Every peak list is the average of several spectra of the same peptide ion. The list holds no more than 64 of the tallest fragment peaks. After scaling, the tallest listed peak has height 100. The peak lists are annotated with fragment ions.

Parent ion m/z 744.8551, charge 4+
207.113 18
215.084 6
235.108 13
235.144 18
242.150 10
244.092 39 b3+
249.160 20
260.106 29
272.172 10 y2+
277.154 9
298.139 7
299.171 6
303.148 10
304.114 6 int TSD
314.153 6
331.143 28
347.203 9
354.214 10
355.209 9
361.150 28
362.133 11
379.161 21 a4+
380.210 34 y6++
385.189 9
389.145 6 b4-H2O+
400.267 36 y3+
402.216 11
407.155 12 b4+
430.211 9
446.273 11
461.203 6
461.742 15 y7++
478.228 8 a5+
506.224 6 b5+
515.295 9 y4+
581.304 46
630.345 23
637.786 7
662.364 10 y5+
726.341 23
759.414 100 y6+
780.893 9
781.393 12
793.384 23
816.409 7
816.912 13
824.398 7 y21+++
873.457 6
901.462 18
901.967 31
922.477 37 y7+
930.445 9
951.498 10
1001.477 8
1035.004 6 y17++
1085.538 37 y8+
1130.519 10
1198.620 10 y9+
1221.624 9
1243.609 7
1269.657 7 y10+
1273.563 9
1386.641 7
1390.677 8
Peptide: GDAYVTSDVGQHQMFAALYYPFDKPR
Confidence: 99%
Mods: none; Elemental formula: C136H194N34O40S; Monoisotopic mass: 2975.3912 Da; Intensity explained: 41%; From protein: Acetolactate synthase isozyme 3 large subunit (ilvI, P00893); Protein positions: 387-412

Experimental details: Species sampled: Escherichia coli. Fragmentation was carried out by HCD.